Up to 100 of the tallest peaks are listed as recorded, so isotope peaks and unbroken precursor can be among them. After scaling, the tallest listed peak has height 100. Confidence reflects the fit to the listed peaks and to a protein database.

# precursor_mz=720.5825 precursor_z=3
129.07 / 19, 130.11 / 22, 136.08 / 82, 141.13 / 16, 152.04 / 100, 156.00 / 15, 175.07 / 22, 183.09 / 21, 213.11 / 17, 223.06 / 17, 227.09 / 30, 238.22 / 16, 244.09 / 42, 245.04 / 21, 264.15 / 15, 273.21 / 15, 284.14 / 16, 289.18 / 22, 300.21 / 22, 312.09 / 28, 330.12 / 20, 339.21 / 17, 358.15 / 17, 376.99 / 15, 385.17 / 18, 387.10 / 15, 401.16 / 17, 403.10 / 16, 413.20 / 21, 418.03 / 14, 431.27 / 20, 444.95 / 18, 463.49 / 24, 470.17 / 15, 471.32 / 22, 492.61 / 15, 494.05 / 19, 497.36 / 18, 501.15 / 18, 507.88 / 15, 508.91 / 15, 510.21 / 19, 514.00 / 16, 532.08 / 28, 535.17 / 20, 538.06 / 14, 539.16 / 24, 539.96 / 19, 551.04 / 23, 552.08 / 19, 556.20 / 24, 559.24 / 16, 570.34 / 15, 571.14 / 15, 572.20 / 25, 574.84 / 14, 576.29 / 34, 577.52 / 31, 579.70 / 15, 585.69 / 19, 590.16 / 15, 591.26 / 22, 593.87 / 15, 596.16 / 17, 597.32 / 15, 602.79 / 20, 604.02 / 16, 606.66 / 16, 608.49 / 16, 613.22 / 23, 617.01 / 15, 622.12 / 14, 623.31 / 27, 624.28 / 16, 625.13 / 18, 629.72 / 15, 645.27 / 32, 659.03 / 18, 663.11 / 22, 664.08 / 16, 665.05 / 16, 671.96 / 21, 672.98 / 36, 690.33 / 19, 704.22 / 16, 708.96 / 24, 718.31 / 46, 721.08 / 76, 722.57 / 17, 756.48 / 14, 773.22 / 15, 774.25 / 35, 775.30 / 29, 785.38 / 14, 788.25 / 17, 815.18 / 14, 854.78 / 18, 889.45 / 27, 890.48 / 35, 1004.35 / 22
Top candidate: FS[Phospho]GEEGEIEDDES[Phospho]GTENR
Estimated confidence: high, 98%
Modified residues: phosphorylation on S2 and phosphorylation on S13; Elemental formula: C79H120N22O45P2; Calculated mass: 2158.7253 Da; Share of listed intensity explained: 12%; Bonds covered: 6 of 17; From protein: Thyroid hormone receptor-associated protein 3 (Thrap3, Q569Z6); Location: 923-940; Species: Mus musculus; Residues whose order the peaks leave open: F1-E4, E5-E7, I8-S13, G14-T15
What each peak is: 175.07: y1 | 289.18: y2 | 403.10: b4-H3PO4 | 418.03: y3 | 501.15: b4 | 576.29: y5 | 672.98: y11^2 | 718.31: b7-H3PO4 | 774.25: y7-H3PO4 | 889.45: y8-H3PO4

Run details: Organism(s): Mus musculus. Cell lysates in-gel digested with trypsin or in-solution digested with sequential TiO2/Fe-NTA phosphopeptide enrichment (n=3 per group); nanoLC-ESI-MS/MS positive mode on Orbitrap Fusion Lumos; Mascot/Scaffold search, Progenesis label-free quantification. Recorded for this sample: material: endothelial cells; extract: phosphopeptide enrichment, TiO2. Mass spectrometer: Orbitrap Fusion Lumos. The fragment scans are low resolution (about ±0.5 m/z).